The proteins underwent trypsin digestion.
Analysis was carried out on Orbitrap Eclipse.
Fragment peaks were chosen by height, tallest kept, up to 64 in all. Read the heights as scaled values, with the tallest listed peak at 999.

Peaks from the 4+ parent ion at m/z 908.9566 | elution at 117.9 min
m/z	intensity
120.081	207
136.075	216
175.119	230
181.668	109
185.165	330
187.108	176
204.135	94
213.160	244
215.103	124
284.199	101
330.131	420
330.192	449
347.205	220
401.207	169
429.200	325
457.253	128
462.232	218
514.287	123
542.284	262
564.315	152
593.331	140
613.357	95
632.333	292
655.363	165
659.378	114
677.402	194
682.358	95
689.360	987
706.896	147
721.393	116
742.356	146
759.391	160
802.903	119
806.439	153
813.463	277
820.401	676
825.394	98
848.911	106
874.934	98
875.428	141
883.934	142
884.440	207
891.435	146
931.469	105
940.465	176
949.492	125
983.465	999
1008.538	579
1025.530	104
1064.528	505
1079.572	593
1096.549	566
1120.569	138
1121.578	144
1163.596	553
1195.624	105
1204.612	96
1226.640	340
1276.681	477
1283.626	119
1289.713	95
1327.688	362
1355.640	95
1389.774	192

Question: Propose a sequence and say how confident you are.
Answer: VIAETGAGQHGVATATAC(cam)ALLGLDC(cam)VIYMGGIDTAR
How sure: 0.99
Runners-up: nothing close

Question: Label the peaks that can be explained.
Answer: 175.12 y1, 347.21 y3, 462.23 y4, 632.33 y6, 689.36 y7, 820.40 y8, 983.47 y9, 1096.55 y10, 1195.62 y11, 1355.64 y12, 213.16 b2, 284.20 b3, 514.29 b5, 1120.57 b12, 682.36 b15 2+, 883.93 b19 2+, 940.47 b20 2+, 1025.53 b22 2+, 759.39 b17-H2O 2+, 874.93 b19-H2O 2+, 875.43 b19-NH3 2+, 931.47 b20-H2O 2+, 185.17 a2, 401.21 internal-IDTA, 136.08 immonium Y, 884.44 b19 2+ isotope, 1121.58 b12 isotope